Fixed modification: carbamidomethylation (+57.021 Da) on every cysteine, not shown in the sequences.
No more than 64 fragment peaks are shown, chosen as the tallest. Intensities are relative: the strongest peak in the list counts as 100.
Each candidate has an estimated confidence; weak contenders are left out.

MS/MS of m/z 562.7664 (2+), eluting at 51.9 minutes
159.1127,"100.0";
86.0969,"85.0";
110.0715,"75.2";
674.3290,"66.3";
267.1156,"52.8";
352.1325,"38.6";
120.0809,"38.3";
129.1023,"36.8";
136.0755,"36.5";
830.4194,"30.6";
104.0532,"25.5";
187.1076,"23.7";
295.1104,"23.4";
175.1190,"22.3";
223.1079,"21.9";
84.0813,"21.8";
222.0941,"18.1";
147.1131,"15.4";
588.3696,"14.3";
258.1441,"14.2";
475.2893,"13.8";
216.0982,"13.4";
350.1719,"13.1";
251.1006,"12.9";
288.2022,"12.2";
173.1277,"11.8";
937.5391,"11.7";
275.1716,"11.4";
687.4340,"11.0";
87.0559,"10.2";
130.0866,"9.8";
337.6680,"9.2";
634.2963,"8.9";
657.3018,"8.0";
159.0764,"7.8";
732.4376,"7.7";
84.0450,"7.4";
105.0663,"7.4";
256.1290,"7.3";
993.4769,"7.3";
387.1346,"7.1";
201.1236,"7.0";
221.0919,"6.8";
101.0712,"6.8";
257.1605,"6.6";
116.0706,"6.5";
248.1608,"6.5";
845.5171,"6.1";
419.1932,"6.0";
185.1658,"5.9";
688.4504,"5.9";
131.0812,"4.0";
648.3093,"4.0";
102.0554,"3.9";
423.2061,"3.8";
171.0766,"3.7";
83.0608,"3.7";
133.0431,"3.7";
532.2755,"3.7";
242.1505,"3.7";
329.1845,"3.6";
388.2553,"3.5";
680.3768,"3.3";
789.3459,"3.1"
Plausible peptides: {"MYGVPCELR": "very strong"}
Monoisotopic mass: 1123.5154 Da
Mass error: +2.5 ppm
Matched intensity: 41%
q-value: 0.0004
Protein: PurE domain-containing protein (DPMN_107714, A0A9D4QK77)
Residues: 288-296
Order taken from the database: P5-E7
Peak assignments: 84.0450 immonium E-H2O, 86.0969 immonium L/I, 102.0554 immonium E, 104.0532 immonium M, 133.0431 immonium C(cam), 136.0755 immonium Y, 175.1190 y1, 267.1156 a2, 288.2022 y2, 295.1104 b2, 337.6680 y5++, 352.1325 b3, 387.1346 int. PCE, 657.3018 y5-NH3, 674.3290 y5, 830.4194 y7, 993.4769 y8

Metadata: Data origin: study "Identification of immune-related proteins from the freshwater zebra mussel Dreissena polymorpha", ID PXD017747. Sampled organism(s): Dreissena polymorpha. Proteolysis: trypsin. Instrument: Q Exactive HF.